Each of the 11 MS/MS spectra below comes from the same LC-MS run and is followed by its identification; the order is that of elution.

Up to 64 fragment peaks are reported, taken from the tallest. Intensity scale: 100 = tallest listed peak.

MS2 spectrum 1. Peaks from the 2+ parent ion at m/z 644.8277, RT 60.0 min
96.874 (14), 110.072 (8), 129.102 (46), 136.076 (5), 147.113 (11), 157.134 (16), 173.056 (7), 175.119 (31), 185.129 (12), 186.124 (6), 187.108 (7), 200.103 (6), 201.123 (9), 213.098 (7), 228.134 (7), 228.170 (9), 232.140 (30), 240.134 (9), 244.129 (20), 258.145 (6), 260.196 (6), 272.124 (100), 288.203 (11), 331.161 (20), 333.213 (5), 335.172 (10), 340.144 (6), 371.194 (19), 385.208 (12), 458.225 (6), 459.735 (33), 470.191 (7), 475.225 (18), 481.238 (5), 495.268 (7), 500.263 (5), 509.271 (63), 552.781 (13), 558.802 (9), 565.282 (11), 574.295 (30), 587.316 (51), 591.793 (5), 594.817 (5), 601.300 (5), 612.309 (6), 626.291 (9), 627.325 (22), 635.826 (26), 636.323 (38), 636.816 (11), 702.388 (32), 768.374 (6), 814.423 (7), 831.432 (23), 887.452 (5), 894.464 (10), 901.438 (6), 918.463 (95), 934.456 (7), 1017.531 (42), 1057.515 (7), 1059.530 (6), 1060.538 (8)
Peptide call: DGVVSEKVNEGR
Conf.: firm, 99%
Molecular formula: C52H89N17O21; Share of listed intensity explained: 67%; Precursor neutral mass: 1287.641 Da
Labelled peaks: 175.119 [y1], 232.140 [y2], 475.225 [y4], 574.295 [y5], 702.388 [y6], 831.432 [y7], 918.463 [y8], 459.735 [y8(2+)], 1017.531 [y9], 509.271 [y9(2+)], 558.802 [y10(2+)], 587.316 [y11(2+)], 173.056 [b2], 272.124 [b3], 371.194 [b4], 458.225 [b5], 814.423 [b8], 1057.515 [b10], 901.438 [y8-17], 500.263 [y9-18(2+)], 244.129 [a3], 635.826 [precursor-18(2+)], 187.108 [VS internal], 228.170 [KV internal], 240.134 [EK-18 internal], 258.145 [EK internal], 636.323 [precursor-18(2+) 13C]

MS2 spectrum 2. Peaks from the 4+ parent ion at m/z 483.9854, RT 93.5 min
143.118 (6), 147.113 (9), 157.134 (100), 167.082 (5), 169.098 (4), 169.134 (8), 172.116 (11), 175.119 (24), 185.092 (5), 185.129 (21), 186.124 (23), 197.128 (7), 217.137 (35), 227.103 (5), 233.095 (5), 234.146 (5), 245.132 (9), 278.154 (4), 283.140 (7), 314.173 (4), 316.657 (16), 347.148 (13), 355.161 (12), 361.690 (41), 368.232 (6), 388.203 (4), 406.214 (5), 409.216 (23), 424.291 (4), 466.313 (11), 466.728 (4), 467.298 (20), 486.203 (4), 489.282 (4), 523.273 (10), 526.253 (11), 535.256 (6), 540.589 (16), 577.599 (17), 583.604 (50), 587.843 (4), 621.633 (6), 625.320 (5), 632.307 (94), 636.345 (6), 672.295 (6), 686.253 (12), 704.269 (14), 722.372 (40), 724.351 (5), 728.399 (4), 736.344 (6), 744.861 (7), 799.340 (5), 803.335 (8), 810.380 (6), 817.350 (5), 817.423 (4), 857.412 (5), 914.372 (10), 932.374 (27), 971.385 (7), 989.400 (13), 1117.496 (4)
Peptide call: AIEMGRDDLDGKPEQMK
Conf.: firm, 99%
Molecular formula: C79H133N23O29S2; Share of listed intensity explained: 49%; Precursor neutral mass: 1931.912 Da
Labelled peaks: 147.113 [y1], 278.154 [y2], 406.214 [y3], 535.256 [y4], 632.307 [y5], 316.657 [y5(2+)], 817.423 [y7], 409.216 [y7(2+)], 466.728 [y8(2+)], 523.273 [y9(2+)], 744.861 [y13(2+)], 810.380 [y14(2+)], 540.589 [y14(3+)], 583.604 [y15(3+)], 185.129 [b2], 314.173 [b3], 388.203 [y3-18], 736.344 [y13-17(2+)], 157.134 [a2], 186.124 [GK internal], 227.103 [PE internal], 355.161 [PEQ internal], 486.203 [PEQM internal]

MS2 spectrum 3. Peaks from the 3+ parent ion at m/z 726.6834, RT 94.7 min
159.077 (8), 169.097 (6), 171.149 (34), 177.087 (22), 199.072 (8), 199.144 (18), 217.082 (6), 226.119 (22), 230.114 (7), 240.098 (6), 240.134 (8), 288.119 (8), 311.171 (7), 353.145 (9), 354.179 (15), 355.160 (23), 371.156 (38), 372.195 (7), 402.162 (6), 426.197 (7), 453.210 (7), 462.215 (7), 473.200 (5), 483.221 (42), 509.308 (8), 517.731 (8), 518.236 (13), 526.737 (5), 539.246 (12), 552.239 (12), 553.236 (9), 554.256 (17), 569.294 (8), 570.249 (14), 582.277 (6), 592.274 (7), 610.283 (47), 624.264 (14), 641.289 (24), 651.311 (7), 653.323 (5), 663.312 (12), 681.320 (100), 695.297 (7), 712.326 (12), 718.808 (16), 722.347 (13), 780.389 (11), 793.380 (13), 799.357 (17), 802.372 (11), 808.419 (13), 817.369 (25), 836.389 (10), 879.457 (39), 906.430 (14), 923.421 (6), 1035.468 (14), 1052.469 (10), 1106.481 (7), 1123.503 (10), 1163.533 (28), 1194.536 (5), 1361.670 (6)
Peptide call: VVPGSEPAAAPQEQPAANSEAAS
Conf.: good, 90%
Molecular formula: C91H144N26O36; Share of listed intensity explained: 41%; Precursor neutral mass: 2177.028 Da
Labelled peaks: 177.087 [y2], 817.369 [y9], 199.144 [b2], 569.294 [b6], 808.419 [b9], 879.457 [b10], 1361.670 [b14], 159.077 [y2-18], 230.114 [y3-18], 799.357 [y9-18], 171.149 [a2], 240.134 [PAA internal], 288.119 [SEA internal], 311.171 [PAAA internal], 354.179 [PAAN internal], 355.160 [PQE internal], 371.156 [PGSE internal], 402.162 [ANSE internal], 426.197 [APQE internal], 483.221 [PQEQ internal], 539.246 [PGSEPA internal], 570.249 [PAANSE internal], 651.311 [PQEQPA internal]

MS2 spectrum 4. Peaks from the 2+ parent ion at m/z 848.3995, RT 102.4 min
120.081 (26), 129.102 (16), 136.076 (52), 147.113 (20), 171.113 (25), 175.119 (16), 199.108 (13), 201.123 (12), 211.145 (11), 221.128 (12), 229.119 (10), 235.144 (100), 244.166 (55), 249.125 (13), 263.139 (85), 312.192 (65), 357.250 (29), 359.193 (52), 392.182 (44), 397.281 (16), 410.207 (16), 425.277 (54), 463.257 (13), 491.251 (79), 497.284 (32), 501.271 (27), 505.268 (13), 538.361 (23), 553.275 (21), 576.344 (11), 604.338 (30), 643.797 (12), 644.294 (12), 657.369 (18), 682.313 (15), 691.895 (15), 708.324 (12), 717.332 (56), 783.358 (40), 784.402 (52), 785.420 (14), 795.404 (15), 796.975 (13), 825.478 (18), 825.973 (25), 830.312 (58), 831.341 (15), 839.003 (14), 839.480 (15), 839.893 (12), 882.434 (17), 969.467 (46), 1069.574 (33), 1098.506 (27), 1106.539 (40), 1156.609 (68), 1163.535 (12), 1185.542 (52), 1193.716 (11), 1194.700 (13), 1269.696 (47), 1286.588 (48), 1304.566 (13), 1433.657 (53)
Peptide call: YVFTSESVTEGHPDK
Conf.: firm, 99%
Molecular formula: C75H110N18O27; Share of listed intensity explained: 45%; Precursor neutral mass: 1694.784 Da
Labelled peaks: 147.113 [y1], 359.193 [y3], 553.275 [y5], 682.313 [y6], 783.358 [y7], 392.182 [y7(2+)], 882.434 [y8], 969.467 [y9], 1098.506 [y10], 1185.542 [y11], 1286.588 [y12], 643.797 [y12(2+)], 1433.657 [y13], 717.332 [y13(2+)], 263.139 [b2], 410.207 [b3], 129.102 [y1-18], 708.324 [y13-18(2+)], 235.144 [a2], 201.123 [VT internal], 221.128 [FT-28 internal], 249.125 [FT internal], 120.081 [immonium F], 136.076 [immonium Y], 644.294 [y12(2+) 13C]
Likely interfering peptide: TPLIISGQVQRPQEK [z=2] - 199.108 [b2], 312.192 [b3], 425.277 [b4], 501.271 [y4], 538.361 [b5], 657.369 [y5], 1069.574 [y9], 1156.609 [y10], 1269.696 [y11]

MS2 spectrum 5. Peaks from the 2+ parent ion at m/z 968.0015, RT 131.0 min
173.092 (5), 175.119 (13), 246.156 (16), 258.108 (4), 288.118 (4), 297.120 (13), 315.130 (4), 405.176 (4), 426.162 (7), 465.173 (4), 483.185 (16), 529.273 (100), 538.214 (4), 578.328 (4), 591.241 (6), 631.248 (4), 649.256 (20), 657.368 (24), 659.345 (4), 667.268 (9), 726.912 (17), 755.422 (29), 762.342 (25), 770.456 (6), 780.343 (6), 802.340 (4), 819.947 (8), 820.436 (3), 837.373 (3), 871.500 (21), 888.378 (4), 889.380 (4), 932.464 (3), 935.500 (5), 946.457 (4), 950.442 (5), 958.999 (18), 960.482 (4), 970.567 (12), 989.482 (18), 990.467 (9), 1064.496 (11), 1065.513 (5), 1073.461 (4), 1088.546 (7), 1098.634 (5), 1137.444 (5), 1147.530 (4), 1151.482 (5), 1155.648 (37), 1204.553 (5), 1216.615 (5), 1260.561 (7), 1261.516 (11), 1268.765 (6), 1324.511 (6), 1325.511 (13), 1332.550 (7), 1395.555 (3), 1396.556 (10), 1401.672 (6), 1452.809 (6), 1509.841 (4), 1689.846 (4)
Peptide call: [Gln->pyro-Glu]-QGQEGPSLGQVTLKPGEAR
Conf.: firm, 99%
Molecular formula: C82H135N25O29; Share of listed intensity explained: 68%; Precursor neutral mass: 1933.988 Da
Labelled peaks: 175.119 [y1], 246.156 [y2], 529.273 [y5], 657.368 [y6], 770.456 [y7], 871.500 [y8], 970.567 [y9], 1098.634 [y10], 1155.648 [y11], 578.328 [y11(2+)], 1452.809 [y14], 726.912 [y14(2+)], 1509.841 [y15], 755.422 [y15(2+)], 819.947 [y16(2+)], 297.120 [b3], 426.162 [b4], 483.185 [b5], 667.268 [b7], 837.373 [b9], 1064.496 [b11], 1689.846 [b17], 465.173 [b5-18], 649.256 [b7-18], 762.342 [b8-18], 1147.530 [b12-18], 958.999 [precursor-18(2+)], 258.108 [QE internal], 315.130 [GQE internal]
Likely interfering peptide: TADSYAGMM[Oxidation]TSSFNMM[Oxidation]R [z=2] - 173.092 [b2], 288.118 [b3], 538.214 [b5], 1324.511 [y11], 1395.555 [y12]

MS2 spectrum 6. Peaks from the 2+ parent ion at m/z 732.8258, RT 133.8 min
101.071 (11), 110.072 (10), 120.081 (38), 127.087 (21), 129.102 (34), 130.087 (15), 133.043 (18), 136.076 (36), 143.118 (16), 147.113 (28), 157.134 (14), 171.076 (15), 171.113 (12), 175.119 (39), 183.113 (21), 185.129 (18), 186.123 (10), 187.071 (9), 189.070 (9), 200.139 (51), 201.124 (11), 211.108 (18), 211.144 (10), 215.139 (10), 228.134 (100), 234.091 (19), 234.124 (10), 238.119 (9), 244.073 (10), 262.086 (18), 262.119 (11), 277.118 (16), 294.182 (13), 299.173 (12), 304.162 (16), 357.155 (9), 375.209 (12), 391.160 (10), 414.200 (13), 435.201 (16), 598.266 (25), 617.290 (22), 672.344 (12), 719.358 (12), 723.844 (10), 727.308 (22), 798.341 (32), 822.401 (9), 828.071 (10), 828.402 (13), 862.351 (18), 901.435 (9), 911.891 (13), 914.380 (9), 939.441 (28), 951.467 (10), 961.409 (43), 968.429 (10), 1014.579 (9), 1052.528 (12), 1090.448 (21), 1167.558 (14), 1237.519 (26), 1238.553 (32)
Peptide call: INFEYAEYC[Carbamidomethyl]QK
Conf.: firm, 99%
Molecular formula: C66H93N15O21S; Share of listed intensity explained: 49%; Precursor neutral mass: 1463.637 Da
Labelled peaks: 147.113 [y1], 435.201 [y3], 598.266 [y4], 727.308 [y5], 798.341 [y6], 961.409 [y7], 1090.448 [y8], 1237.519 [y9], 228.134 [b2], 129.102 [y1-18], 130.087 [y1-17], 391.160 [y6-17(2+)], 211.108 [b2-17], 200.139 [a2], 234.124 [NF-28 internal], 262.119 [NF internal], 277.118 [FE internal], 101.071 [immonium Q], 120.081 [immonium F], 133.043 [immonium C(cam)], 136.076 [immonium Y]

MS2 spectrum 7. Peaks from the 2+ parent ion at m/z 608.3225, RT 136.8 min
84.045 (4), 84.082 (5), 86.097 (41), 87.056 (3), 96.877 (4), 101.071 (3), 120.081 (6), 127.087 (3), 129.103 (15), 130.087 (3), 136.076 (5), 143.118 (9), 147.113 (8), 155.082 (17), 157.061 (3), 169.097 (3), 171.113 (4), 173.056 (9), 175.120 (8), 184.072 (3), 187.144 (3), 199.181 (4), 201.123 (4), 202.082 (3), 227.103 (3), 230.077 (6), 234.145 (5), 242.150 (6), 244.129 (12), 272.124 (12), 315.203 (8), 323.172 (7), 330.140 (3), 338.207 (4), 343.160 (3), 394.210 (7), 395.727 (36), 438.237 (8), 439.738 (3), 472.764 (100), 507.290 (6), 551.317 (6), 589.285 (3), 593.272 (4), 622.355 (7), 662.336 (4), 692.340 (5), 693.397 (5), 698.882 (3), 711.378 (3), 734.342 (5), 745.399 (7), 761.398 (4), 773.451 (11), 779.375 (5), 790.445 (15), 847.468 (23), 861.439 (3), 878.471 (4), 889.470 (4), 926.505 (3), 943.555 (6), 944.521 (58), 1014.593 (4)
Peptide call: DGVPGPAAIGFSK
Conf.: firm, 99%
Molecular formula: C55H86N14O17; Share of listed intensity explained: 75%; Precursor neutral mass: 1214.630 Da
Labelled peaks: 147.113 [y1], 234.145 [y2], 438.237 [y4], 551.317 [y5], 622.355 [y6], 693.397 [y7], 790.445 [y8], 395.727 [y8(2+)], 847.468 [y9], 944.521 [y10], 472.764 [y10(2+)], 173.056 [b2], 272.124 [b3], 129.103 [y1-18], 130.087 [y1-17], 926.505 [y10-18], 244.129 [a3], 127.087 [PG-28 internal], 143.118 [IG-28 internal], 155.082 [PG internal], 169.097 [PA internal], 171.113 [IG internal], 242.150 [AIG internal], 323.172 [PGPA internal], 394.210 [PGPAA internal], 507.290 [PGPAAI internal], 84.082 [immonium K-17], 86.097 [immonium L/I], 120.081 [immonium F]

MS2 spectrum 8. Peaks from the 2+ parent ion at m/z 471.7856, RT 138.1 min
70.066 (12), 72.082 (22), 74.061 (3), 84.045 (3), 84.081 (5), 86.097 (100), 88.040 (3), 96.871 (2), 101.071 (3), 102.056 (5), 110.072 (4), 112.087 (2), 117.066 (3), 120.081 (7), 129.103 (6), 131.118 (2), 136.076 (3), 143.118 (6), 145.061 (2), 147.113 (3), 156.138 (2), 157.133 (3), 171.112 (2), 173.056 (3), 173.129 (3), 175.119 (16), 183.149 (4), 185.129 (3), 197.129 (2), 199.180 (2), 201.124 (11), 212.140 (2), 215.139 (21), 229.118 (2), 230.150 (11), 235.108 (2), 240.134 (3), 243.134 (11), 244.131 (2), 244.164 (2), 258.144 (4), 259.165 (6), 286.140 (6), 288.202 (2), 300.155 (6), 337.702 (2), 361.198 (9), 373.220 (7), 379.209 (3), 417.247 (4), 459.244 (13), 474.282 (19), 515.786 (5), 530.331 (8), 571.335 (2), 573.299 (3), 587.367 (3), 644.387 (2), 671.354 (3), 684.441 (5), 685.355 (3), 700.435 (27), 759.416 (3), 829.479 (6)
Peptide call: LEGLLLER
Conf.: firm, 99%
Molecular formula: C42H75N11O13; Share of listed intensity explained: 48%; Precursor neutral mass: 941.557 Da
Labelled peaks: 175.119 [y1], 417.247 [y3], 530.331 [y4], 700.435 [y6], 829.479 [y7], 243.134 [b2], 300.155 [b3], 215.139 [a2], 143.118 [GL-28 internal], 171.112 [GL internal], 84.045 [immonium E-18], 86.097 [immonium L/I], 102.056 [immonium E], 112.087 [immonium R-17]

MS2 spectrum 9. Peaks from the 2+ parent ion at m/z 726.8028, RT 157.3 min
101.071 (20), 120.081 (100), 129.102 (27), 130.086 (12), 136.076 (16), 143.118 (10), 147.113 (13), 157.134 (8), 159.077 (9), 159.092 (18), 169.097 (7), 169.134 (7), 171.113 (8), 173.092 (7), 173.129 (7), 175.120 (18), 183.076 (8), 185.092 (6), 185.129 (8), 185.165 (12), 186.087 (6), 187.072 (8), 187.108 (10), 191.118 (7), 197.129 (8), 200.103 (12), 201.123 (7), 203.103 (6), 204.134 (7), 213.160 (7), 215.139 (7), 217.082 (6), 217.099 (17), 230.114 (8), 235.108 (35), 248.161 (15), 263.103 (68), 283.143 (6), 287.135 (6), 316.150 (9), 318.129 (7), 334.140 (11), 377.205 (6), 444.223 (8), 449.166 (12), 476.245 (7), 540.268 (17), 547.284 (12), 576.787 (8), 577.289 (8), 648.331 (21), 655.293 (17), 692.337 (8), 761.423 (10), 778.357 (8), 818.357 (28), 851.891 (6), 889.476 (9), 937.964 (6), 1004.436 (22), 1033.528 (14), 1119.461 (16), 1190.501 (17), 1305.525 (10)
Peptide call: FDADWYDYETK
Conf.: firm, 99%
Molecular formula: C68H85N13O23; Share of listed intensity explained: 55%; Precursor neutral mass: 1451.591 Da
Labelled peaks: 147.113 [y1], 248.161 [y2], 377.205 [y3], 540.268 [y4], 655.293 [y5], 818.357 [y6], 1004.436 [y7], 1119.461 [y8], 1190.501 [y9], 1305.525 [y10], 263.103 [b2], 334.140 [b3], 449.166 [b4], 129.102 [y1-18], 130.086 [y1-17], 235.108 [a2], 159.077 [DA-28 internal], 187.072 [DA internal], 120.081 [immonium F], 136.076 [immonium Y], 159.092 [immonium W]

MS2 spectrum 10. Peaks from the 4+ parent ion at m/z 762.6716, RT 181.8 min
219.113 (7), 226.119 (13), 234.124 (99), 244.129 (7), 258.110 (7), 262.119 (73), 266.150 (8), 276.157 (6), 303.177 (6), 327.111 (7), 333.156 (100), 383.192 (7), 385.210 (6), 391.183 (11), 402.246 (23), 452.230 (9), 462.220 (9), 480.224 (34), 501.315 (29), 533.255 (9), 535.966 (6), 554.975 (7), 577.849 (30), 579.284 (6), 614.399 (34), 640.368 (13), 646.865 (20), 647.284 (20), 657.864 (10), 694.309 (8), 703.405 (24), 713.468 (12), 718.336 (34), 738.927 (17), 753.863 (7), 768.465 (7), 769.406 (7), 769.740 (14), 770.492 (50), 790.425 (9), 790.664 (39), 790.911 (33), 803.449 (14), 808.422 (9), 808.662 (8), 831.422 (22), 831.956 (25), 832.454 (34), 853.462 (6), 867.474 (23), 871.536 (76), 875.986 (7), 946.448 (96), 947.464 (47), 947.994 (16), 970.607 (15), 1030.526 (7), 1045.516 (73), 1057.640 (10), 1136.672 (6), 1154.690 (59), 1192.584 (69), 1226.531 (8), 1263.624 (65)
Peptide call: DKPVSLKPAVDAALAEGAC[Carbamidomethyl]PSVTGVLVVQR
Conf.: firm, 99%
Molecular formula: C133H227N37O42S; Share of listed intensity explained: 38%; Precursor neutral mass: 3046.657 Da
Labelled peaks: 303.177 [y2], 402.246 [y3], 501.315 [y4], 614.399 [y5], 713.468 [y6], 770.492 [y7], 871.536 [y8], 970.607 [y9], 1057.640 [y10], 1154.690 [y11], 577.849 [y11(2+)], 657.864 [y12(2+)], 244.129 [b2], 640.368 [b6], 768.465 [b7], 646.865 [b13(2+)], 703.405 [b14(2+)], 738.927 [b15(2+)], 803.449 [b16(2+)], 535.966 [b16(3+)], 831.956 [b17(2+)], 554.975 [b17(3+)], 867.474 [b18(2+)], 1136.672 [y11-18], 226.119 [b2-18], 1030.526 [b21-18(2+)], 258.110 [DAA internal], 383.192 [PAVD internal], 385.210 [ALAE internal], 832.454 [b17(2+) 13C]

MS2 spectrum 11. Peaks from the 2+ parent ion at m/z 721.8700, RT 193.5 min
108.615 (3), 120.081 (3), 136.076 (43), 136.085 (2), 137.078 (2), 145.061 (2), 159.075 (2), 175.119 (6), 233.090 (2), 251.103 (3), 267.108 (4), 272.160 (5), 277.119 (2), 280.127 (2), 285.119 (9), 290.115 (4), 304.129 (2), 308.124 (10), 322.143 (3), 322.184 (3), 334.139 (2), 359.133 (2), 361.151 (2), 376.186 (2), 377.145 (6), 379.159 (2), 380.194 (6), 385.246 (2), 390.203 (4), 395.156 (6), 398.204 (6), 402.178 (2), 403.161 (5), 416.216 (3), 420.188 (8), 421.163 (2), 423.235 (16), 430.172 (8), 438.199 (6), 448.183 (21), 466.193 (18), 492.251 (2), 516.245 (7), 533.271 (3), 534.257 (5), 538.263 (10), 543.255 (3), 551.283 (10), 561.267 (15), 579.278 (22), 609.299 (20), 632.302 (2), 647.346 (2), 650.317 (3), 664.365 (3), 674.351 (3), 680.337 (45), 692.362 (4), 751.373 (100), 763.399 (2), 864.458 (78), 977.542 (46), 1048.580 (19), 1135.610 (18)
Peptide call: SGYSALIAAADTFR
Conf.: firm, 99%
Molecular formula: C64H99N17O21; Share of listed intensity explained: 85%; Precursor neutral mass: 1441.725 Da
Labelled peaks: 175.119 [y1], 322.184 [y2], 423.235 [y3], 538.263 [y4], 609.299 [y5], 680.337 [y6], 751.373 [y7], 376.186 [y7(2+)], 864.458 [y8], 977.542 [y9], 1048.580 [y10], 1135.610 [y11], 145.061 [b2], 308.124 [b3], 395.156 [b4], 466.193 [b5], 579.278 [b6], 692.362 [b7], 763.399 [b8], 290.115 [b3-18], 377.145 [b4-18], 448.183 [b5-18], 561.267 [b6-18], 674.351 [b7-18], 280.127 [a3], 438.199 [a5], 551.283 [a6], 664.365 [a7], 159.075 [SA internal], 233.090 [YS-18 internal], 251.103 [YS internal], 272.160 [SAL internal], 379.159 [GYSA internal], 385.246 [SALI internal], 120.081 [immonium F], 136.076 [immonium Y], 137.078 [immonium Y 13C]

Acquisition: Sample conditions: organism: Synechococcus; treatment: cyanophage infection. Digestion was done with trypsin. Instrument: Q Exactive, HCD.